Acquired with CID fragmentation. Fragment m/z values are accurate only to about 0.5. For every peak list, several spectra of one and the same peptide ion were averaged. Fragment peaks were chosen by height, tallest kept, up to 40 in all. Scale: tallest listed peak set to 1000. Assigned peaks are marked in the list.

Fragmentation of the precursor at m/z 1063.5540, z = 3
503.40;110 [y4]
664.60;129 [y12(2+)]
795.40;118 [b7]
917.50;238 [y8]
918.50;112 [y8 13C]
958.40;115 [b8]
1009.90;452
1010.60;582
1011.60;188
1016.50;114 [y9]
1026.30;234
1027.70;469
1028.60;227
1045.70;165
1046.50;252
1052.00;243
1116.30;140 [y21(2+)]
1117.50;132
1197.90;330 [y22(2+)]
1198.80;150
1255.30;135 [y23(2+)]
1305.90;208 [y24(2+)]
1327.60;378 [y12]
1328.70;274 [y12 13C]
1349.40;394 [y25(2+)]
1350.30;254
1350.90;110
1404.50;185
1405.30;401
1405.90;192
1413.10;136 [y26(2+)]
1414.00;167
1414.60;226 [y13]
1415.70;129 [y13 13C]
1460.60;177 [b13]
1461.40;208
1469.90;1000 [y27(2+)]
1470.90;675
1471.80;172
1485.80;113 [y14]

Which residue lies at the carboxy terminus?
Residue: lysine (K).

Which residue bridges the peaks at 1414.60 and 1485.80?
The distance between the peaks is 71.20, which fits the residue mass of alanine (A), 71.04.

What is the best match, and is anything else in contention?
LHLQSTDYGNFLANEASPLTVSVIDDKLK (0.99)